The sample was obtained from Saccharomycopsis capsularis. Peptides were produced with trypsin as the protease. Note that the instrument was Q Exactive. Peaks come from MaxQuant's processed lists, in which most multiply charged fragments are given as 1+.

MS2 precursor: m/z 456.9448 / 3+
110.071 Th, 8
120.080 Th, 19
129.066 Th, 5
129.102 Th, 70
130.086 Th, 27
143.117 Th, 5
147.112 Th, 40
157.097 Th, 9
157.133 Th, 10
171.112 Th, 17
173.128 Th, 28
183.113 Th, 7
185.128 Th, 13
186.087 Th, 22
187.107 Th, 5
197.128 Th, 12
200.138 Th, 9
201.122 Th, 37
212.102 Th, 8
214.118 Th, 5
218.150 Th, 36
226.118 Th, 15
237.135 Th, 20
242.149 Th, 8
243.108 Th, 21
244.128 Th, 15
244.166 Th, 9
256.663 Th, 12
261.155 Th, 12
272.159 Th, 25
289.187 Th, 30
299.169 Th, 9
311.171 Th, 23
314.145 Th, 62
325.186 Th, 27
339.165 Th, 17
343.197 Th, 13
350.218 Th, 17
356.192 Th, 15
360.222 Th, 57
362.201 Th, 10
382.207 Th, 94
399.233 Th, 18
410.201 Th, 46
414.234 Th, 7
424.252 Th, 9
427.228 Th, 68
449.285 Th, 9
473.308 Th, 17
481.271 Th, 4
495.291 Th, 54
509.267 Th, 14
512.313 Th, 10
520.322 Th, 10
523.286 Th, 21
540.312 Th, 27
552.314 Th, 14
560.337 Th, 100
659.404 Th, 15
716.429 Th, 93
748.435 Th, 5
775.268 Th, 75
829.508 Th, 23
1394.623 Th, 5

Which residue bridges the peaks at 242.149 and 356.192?
A gap of 114.043 fits asparagine (N), residue mass 114.043.

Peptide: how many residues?
Residue count: 15.

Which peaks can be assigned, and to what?
* 147.112 = y1
* 218.150 = y2
* 289.187 = y3
* 360.222 = y4
* 473.308 = y5
* 560.337 = y6
* 659.404 = y7
* 716.429 = y8
* 829.508 = y9
* 171.112 = b2
* 242.149 = b3
* 356.192 = b4
* 427.228 = b5
* 540.312 = b6
* 129.102 = y1-H2O
* 130.086 = y1-NH3
* 200.138 = y2-H2O
* 201.122 = y2-NH3
* 272.159 = y3-NH3
* 343.197 = y4-NH3
* 339.165 = b4-NH3
* 410.201 = b5-NH3
* 523.286 = b6-NH3
* 143.117 = a2
* 399.233 = a5
* 129.066 = internal GA
* 157.097 = internal GV
* 157.133 = internal AI-CO
* 185.128 = internal AI
* 186.087 = internal AN
* 187.107 = internal VS
* 214.118 = internal AAA
* 226.118 = internal GVS-H2O
* 243.108 = internal GAN
* 244.128 = internal GVS
* 299.169 = internal NAI
* 314.145 = internal GANA

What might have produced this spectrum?
LGANAILGVSLAAAK
Conf.: near certain